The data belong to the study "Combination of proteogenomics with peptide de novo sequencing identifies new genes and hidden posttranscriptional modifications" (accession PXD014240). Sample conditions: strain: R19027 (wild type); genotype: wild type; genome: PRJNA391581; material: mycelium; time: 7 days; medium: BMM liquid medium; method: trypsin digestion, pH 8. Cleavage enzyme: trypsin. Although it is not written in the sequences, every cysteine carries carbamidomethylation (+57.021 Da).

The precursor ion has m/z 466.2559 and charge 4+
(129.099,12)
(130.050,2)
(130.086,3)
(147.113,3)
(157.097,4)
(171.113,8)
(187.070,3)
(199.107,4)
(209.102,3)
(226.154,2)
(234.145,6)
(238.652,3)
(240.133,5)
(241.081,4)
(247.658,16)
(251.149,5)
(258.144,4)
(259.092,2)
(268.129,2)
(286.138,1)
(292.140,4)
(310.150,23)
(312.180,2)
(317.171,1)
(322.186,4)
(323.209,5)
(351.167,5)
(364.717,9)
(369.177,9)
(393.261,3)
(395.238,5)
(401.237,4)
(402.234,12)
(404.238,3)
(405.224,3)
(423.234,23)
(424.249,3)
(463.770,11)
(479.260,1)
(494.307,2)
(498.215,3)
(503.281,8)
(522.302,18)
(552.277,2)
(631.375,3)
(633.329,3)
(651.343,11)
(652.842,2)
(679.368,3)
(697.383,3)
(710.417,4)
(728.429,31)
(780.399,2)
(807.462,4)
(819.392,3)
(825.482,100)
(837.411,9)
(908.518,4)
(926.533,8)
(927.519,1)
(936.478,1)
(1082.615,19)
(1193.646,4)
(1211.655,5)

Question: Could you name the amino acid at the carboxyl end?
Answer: Lysine, written K.

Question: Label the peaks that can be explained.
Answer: y1-NH3 = 130.09, y1 = 147.11, internal GV = 157.10, internal TP-CO = 171.11, internal EG = 187.07, internal TP = 199.11, internal AH = 209.10, internal PK = 226.15, y2 = 234.15, internal GVT-H2O = 240.13, internal EE-H2O = 241.08, internal HL = 251.15, internal GVT = 258.14, internal EE = 259.09, internal EGV-H2O = 268.13, internal EGV = 286.14, b3-H2O = 292.14, b3 = 310.15, b6-H2O++ = 317.17, internal AHL = 322.19, internal PPK = 323.21, y7++ = 364.72, a4 = 395.24, y4 = 402.23, y8-H2O++ = 404.24, b4-H2O = 405.22, b4 = 423.23, y9++ = 463.77, internal HLVE = 479.26, a5 = 494.31, y5 = 503.28, b5 = 522.30, y6 = 631.38, b6-H2O = 633.33, b6 = 651.34, y7-H2O = 710.42, y7 = 728.43, y8-H2O = 807.46, b8-H2O = 819.39, y8 = 825.48, b8 = 837.41, y9-H2O = 908.52, y9 = 926.53, b9 = 936.48, y11 = 1082.62, y12-H2O = 1193.65, y12 = 1211.66

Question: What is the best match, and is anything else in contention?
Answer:
#1 TAHLVEEGVTPPKTPASK (almost certain)